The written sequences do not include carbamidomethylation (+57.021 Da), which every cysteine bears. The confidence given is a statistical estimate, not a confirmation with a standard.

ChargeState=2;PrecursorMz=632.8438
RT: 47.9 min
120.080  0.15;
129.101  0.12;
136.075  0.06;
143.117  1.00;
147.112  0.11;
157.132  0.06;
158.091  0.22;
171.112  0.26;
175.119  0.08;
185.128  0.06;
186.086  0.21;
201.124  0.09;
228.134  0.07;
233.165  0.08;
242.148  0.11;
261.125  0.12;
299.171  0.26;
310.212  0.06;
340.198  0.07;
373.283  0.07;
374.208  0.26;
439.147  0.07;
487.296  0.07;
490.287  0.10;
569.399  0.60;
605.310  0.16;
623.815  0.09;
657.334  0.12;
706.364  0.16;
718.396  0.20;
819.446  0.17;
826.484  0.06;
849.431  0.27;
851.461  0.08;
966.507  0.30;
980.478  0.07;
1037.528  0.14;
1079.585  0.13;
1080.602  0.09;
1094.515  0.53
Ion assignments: y1 +K = 147.112 | y6 = 706.364 | y7 +L = 819.446 | y8 +F = 966.507 | y9 +L = 1079.585 | b2 +NA = 186.086 | b3 +L = 299.171 | y1-H2O = 129.101 | a2 = 158.091 | immonium F = 120.080
Peptide call: NALFLSLETEK
P(correct): 99%
Next best: none in contention
Modifications: none
Formula: C57H93N13O19
Explained intensity: 26%
Cleavages seen: 5 of 10
Taxon: Caenorhabditis elegans

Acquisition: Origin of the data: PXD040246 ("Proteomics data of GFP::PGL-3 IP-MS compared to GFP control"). Organism of origin: Caenorhabditis elegans. Experimental condition: material: embryos; treatment: heat stress (26 °C); extract: GFP-Trap immunoprecipitation. The proteins underwent trypsin digestion. Instrument: Orbitrap Exploris 480, HCD.